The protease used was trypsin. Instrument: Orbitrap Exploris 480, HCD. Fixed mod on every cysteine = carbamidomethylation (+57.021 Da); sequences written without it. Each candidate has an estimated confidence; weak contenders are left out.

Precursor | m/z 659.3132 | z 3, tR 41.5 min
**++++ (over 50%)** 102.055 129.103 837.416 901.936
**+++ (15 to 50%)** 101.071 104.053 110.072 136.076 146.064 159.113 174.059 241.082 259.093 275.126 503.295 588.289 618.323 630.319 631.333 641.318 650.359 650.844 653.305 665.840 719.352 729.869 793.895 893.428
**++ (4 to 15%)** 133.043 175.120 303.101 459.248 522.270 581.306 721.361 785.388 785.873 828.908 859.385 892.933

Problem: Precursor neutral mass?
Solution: 1974.918 Da, i.e. (m/z − 1.00728) × 3.

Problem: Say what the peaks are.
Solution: y1 +R 175.12 | y4 +EKA 503.30 | y5 +D 618.32 | y10^2 630.32 | y11^2 +A 665.84 | y12^2 +Q 729.87 | y13^2 +Q 793.90 | y14^2 +S 837.42 | y15^2 +E 901.94 | b1 +(+42.01)-M 174.06 | b2 +E 303.10 | y12-17^2 721.36 | y13-17^2 785.39 | y14-17^2 828.91 | y15-18^2 892.93 | y15-17^2 893.43 | a1 146.06 | p-18^3 653.31 | int EE-18 241.08 | int EE 259.09 | imm(Q) 101.07 | imm(E) 102.06 | imm(M) 104.05

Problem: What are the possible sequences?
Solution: (+42.01)-MESQQANREELDEKAR
P(correct): 99%

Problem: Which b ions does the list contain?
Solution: b1 and b2.

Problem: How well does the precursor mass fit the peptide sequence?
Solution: Referenced to the computed m/z of 659.3094, the error is +5.7 ppm.

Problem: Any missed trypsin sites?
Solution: 2 skipped, after R8 and K14.

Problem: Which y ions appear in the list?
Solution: y1, y4, y5, y10, y11, y12, y13, y14 and y15.